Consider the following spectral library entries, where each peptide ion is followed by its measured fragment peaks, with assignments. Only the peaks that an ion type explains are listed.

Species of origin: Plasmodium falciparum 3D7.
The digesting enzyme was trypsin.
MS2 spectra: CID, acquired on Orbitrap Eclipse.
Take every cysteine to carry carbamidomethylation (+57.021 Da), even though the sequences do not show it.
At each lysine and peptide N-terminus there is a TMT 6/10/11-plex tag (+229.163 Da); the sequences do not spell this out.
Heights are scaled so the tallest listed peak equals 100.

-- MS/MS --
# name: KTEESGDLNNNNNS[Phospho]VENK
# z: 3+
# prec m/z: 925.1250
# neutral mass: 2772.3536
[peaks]
603.33=100% (b7^2)
787.45=45% (y5-H3PO4)
619.36=43% (y3)
945.48=35% (b13^2 isotope)
1029.52=30% (b15-H3PO4^2 isotope)
718.43=28% (y4)
979.99=28% (b14-H3PO4^2 isotope)
490.32=28% (y2)
831.43=26% (b11^2 isotope)
944.98=24% (b13^2)
936.96=23% (b13-NH3^2 isotope)
830.93=23% (b11^2)
717.39=22% (b9^2 isotope)
774.41=22% (b10^2 isotope)
716.89=21% (b9^2)
773.91=20% (b10^2)
901.50=20% (y6-H3PO4)
1205.64=20% (b7)
936.46=16% (b13-NH3^2)
979.49=16% (b14-H3PO4^2)
1094.04=16% (b16-H3PO4^2 isotope)
879.44=15% (b12-NH3^2)
1318.73=15% (b8)
1015.54=14% (y7-H3PO4)
1029.02=14% (b15-H3PO4^2)
1432.77=13% (b9)
659.87=12% (b8^2)
1471.75=12% (y11-H3PO4 isotope)
376.28=11% (y1)
1568.73=10% (y11)
473.78=10% (b4^2)
1243.62=9% (y9-H3PO4)
1470.75=9% (y11-H3PO4)
601.35=9% (y3-H2O)
409.26=9% (b3^2)
822.42=8% (b11-NH3^2)
946.56=8% (b4)
594.32=8% (b7-H2O^2)
1129.58=7% (y8-H3PO4)
1093.54=7% (b16-H3PO4^2)
Chance of being right: 0.99

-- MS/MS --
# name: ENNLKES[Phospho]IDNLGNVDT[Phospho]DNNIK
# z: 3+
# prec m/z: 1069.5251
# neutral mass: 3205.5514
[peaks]
742.41=100% (b9-H3PO4^2)
791.40=91% (b9^2)
717.45=72% (y4)
1625.78=46% (y12)
1197.07=43% (b17-H3PO4^2 isotope)
832.47=40% (y5)
628.36=37% (b7-H3PO4^2)
1013.49=36% (y6)
1098.05=34% (b15^2 isotope)
904.96=32% (b11^2)
1367.66=31% (y19^2)
915.51=30% (y6-H3PO4)
1246.07=28% (b17^2 isotope)
1048.56=27% (b15-H3PO4^2)
593.85=27% (b6^2)
376.28=26% (y1)
855.98=25% (b11-H3PO4^2)
1527.80=24% (y12-H3PO4)
685.40=23% (b8-H3PO4^2 isotope)
942.01=21% (b13-H3PO4^2 isotope)
684.90=20% (b8-H3PO4^2)
1097.55=20% (b15^2)
799.43=19% (b10-H3PO4^2)
1196.58=19% (b17-H3PO4^2)
1301.67=18% (y10-H3PO4 isotope)
529.33=18% (b5^2)
1399.65=17% (y10 isotope)
1416.15=17% (b20^2)
1398.65=17% (y10)
1300.67=16% (y10-H3PO4)
848.42=16% (b10^2)
941.51=15% (b13-H3PO4^2)
1128.52=14% (y7)
1245.57=14% (b17^2)
1608.75=14% (y12-NH3)
Chance of being right: 0.99

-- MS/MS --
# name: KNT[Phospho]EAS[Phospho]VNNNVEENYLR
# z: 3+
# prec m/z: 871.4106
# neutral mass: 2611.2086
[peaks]
541.79=100% (b5^2)
392.76=86% (b3-H3PO4^2)
1264.59=72% (y10)
625.83=71% (b7-H3PO4^2)
457.28=69% (b4-H3PO4^2)
576.30=63% (b6-H3PO4^2)
823.39=59% (y6)
1433.69=55% (y12-H3PO4 isotope)
1432.68=46% (y12-H3PO4)
1364.66=40% (y11 isotope)
565.31=39% (y4)
694.35=38% (y5)
1151.55=35% (y9 isotope)
1363.66=33% (y11)
506.27=32% (b4^2)
1036.51=31% (y8)
1150.55=30% (y9)
492.80=26% (b5-H3PO4^2)
922.46=25% (y7)
910.95=22% (b12-H3PO4^2)
441.75=21% (b3^2)
731.84=20% (b8^2)
1504.72=19% (y13-H3PO4 isotope)
739.88=19% (b9-H3PO4^2)
682.85=18% (b8-H3PO4^2)
975.47=18% (b13-H3PO4^2)
1632.76=17% (y14-H3PO4)
1503.72=16% (y13-H3PO4)
959.94=14% (b12^2)
Chance of being right: 0.99

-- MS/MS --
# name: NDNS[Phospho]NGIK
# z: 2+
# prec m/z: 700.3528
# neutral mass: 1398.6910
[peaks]
691.84=100% (p-NH3^2)
459.24=91% (b2)
843.49=69% (y6-H3PO4)
691.35=64% (p-H2O^2)
376.28=41% (y1)
660.43=27% (y4)
642.30=24% (b4-H3PO4)
1024.43=20% (b7)
926.45=19% (b7-H3PO4)
941.47=19% (y6)
729.45=17% (y5-H3PO4)
573.28=15% (b3)
230.17=14% (whole tag)
546.38=12% (y3)
958.52=10% (y7-H3PO4)
344.21=9% (b1)
756.35=8% (b5-H3PO4)
489.36=7% (y2)
813.37=6% (b6-H3PO4)
911.34=4% (b6)
996.43=4% (a7)
1056.49=3% (y7)
Chance of being right: 0.99